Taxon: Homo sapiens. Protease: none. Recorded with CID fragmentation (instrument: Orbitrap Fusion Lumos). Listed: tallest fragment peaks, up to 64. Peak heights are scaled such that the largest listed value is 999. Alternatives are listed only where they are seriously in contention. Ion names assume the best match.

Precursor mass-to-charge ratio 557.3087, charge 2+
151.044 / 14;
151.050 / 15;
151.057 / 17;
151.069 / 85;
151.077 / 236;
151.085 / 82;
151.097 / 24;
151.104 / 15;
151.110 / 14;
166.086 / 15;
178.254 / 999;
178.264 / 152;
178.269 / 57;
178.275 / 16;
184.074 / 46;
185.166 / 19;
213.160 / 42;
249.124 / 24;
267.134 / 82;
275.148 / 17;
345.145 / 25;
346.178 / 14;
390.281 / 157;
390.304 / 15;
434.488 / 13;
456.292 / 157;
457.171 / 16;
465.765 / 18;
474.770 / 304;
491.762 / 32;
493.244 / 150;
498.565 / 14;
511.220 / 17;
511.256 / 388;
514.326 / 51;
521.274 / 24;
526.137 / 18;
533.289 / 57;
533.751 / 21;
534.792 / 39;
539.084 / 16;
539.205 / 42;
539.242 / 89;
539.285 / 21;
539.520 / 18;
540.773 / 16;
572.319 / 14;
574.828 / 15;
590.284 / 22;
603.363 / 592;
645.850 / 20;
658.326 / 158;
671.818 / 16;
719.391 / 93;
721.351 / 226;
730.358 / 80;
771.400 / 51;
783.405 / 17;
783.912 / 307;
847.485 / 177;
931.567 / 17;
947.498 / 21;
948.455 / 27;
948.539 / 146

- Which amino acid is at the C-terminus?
  That is phenylalanine (F).

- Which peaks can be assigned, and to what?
  166.086 [y1]; 249.124 [y2-18]; 267.134 [y2]; 346.178 [PFT internal]; 456.292 [b4]; 465.765 [b8-18^2]; 474.770 [b8^2]; 493.244 [y4-18]; 511.256 [y4]; 603.363 [b5]; 658.326 [y5]; 847.485 [b7]; 948.539 [b8]

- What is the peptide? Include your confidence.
  SRIVFPFTF [99%]

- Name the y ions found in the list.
  y1, y2, y4 and y5.

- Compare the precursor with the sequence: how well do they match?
  With a calculated m/z of 557.3082, the error comes to +0.9 ppm.

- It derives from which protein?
  Gamma-aminobutyric acid receptor subunit beta-3 (GABRB3, P28472), residues 452 to 460.

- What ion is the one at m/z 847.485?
  m/z 847.485 represents b7, namely the first 7 residues (SRIVFPF), charge 1+.